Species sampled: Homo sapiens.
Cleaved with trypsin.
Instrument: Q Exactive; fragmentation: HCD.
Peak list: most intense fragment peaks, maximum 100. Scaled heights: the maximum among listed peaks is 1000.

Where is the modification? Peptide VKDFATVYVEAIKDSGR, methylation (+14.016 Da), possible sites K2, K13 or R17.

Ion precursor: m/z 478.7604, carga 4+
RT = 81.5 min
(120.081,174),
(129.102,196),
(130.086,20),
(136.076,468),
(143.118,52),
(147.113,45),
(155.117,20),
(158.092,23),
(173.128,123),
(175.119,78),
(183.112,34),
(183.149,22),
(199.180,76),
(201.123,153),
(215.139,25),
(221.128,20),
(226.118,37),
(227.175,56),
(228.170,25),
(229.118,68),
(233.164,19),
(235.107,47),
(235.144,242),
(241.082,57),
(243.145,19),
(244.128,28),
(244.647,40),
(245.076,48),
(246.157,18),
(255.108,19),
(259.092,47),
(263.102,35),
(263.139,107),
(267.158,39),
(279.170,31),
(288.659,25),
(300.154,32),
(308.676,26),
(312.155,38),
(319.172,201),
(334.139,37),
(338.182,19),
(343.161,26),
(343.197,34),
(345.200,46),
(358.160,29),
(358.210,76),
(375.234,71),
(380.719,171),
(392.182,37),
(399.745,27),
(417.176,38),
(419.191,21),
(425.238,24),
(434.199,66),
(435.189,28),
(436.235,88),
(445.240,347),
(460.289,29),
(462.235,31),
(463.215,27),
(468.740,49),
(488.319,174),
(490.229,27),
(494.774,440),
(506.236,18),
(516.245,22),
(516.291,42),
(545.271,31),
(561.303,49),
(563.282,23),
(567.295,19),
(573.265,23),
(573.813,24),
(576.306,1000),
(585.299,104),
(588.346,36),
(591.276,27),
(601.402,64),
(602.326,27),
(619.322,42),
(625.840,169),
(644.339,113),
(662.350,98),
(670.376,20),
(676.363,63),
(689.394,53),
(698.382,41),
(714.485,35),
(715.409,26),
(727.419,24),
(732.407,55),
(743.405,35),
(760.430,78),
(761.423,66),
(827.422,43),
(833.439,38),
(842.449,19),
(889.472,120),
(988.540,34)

Answer: K13 (VKDFATVYVEAIK(+14.02)DSGR). Supporting ion data: y1 at 175.119, y3 at 319.172 and y4 at 434.199. Fit: K13, not R17. Judged by y8^2 at 445.240, y9^2 at 494.774 and y5 at 576.306, the fit is to K13 and not to K2.

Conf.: fairly confident
Peak assignments:
175.119,y1
319.172,y3
434.199,y4
576.306,y5
288.659,y5^2
689.394,y6
345.200,y6^2
760.430,y7
380.719,y7^2
889.472,y8
445.240,y8^2
988.540,y9
494.774,y9^2
625.840,y11^2
676.363,y12^2
228.170,b2
343.197,b3
561.303,b5
662.350,b6
761.423,b7
158.092,y1-NH3
417.176,y4-NH3
436.235,y8-H2O^2
567.295,y10-H2O^2
644.339,b6-H2O
743.405,b7-H2O
173.128,int(TV-CO)
183.112,int(TV-H2O)
201.123,int(TV)
229.118,int(VE)
235.107,int(DF-CO)
235.144,int(VY-CO)
244.128,int(KD)
263.102,int(DF)
263.139,int(VY)
300.154,int(VEA)
334.139,int(DFA)
392.182,int(YVE)
435.189,int(DFAT)
462.235,int(KDFA)
463.215,int(YVEA)
120.081,imm F
136.076,imm Y